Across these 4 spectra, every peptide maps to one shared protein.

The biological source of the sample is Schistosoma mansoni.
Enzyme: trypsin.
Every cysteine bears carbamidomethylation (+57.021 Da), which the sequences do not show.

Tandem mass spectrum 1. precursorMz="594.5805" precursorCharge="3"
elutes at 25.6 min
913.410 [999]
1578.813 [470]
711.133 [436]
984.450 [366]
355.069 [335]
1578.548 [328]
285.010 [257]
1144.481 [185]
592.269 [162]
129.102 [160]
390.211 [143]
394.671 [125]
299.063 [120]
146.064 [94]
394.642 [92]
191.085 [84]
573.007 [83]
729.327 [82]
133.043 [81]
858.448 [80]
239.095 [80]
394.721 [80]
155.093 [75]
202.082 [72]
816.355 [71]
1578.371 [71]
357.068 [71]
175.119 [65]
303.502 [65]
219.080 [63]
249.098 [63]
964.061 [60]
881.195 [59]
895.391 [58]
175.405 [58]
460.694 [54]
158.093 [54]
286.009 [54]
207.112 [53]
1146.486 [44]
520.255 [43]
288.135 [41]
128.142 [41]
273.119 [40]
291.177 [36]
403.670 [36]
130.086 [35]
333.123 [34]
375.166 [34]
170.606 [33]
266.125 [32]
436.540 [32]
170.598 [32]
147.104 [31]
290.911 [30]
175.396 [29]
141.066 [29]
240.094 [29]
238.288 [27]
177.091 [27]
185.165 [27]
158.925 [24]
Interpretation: MSNASFCAPSHSDTNR (confident)
Fragment annotation: immonium C(cam) at 133.04, y1-NH3 at 158.09, y1 at 175.12, a2 at 191.09, b2 at 219.08, internal-SNA at 273.12, b3 at 333.12, y3 at 390.21, y5 at 592.27, y6 at 729.33, y7 at 816.36, y8 at 913.41, y9 at 984.45, y10 at 1144.48

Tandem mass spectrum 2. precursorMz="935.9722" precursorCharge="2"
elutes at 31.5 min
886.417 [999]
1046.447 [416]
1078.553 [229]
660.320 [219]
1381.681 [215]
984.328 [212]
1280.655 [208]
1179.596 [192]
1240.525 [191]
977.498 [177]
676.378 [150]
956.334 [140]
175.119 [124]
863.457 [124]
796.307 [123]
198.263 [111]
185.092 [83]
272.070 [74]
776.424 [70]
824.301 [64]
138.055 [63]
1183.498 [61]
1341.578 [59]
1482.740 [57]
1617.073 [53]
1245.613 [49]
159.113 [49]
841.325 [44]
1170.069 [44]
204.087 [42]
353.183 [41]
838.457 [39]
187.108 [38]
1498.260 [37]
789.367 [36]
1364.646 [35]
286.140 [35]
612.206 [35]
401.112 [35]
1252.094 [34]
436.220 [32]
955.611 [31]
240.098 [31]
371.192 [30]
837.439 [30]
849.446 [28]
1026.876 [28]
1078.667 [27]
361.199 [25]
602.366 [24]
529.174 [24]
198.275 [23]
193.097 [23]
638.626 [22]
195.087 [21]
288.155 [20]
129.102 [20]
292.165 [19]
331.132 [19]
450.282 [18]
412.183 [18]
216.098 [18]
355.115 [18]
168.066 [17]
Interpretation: SVTTTTTTTNSSSGGVTLR (confident)
Fragment annotation: a2 at 159.11, y1 at 175.12, b2 at 187.11, b3 at 288.16, b4-H2O at 371.19, y6 at 602.37, y8 at 776.42, y9 at 863.46, y10 at 977.50, y11 at 1078.55, y12 at 1179.60, y13 at 1280.66, y14-NH3 at 1364.65, y14 at 1381.68, y15 at 1482.74

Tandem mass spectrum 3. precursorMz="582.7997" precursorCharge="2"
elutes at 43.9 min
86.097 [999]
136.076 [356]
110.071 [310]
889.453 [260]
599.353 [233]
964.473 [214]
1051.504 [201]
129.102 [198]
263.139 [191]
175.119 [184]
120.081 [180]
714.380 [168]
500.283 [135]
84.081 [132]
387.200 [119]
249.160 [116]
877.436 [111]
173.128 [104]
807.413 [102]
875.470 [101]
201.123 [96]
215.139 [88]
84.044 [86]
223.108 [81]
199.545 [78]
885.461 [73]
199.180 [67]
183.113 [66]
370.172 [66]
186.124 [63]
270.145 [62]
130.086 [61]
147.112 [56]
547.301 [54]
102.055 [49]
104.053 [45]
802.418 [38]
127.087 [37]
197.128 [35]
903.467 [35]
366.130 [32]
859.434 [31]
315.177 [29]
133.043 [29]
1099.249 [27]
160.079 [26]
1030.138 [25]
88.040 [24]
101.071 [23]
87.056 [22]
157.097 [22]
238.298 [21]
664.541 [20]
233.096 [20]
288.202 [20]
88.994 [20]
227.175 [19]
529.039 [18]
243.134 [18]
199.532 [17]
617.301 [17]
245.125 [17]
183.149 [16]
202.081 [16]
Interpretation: ISSYDVLPDR (confident)
Fragment annotation: immonium L/I at 86.10, immonium D at 88.04, immonium Y at 136.08, a2 at 173.13, y1 at 175.12, b2-H2O at 183.11, b2 at 201.12, b3-H2O at 270.15, internal-SYD at 366.13, y3-NH3 at 370.17, y3 at 387.20, y4 at 500.28, y5 at 599.35, y6 at 714.38, y7-H2O at 859.43, y7 at 877.44, y8 at 964.47, y9 at 1051.50

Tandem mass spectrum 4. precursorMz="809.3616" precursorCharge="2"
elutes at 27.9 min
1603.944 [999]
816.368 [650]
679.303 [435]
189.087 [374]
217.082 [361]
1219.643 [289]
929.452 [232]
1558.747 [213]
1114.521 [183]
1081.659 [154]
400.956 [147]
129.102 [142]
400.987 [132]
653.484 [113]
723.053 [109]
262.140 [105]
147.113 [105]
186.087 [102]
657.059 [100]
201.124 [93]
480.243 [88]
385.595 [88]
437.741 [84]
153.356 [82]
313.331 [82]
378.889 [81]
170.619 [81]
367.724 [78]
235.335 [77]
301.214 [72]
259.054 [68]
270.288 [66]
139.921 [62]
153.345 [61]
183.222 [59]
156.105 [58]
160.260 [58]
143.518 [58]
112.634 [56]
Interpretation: SEESANAIHSSGWDK (confident)
Fragment annotation: y1-H2O at 129.10, y1 at 147.11, a2 at 189.09, b2 at 217.08, y2 at 262.14, y6 at 679.30, y7 at 816.37, y8 at 929.45, y10 at 1114.52

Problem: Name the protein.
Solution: HECT-type E3 ubiquitin transferase (A0A3Q0KSC8).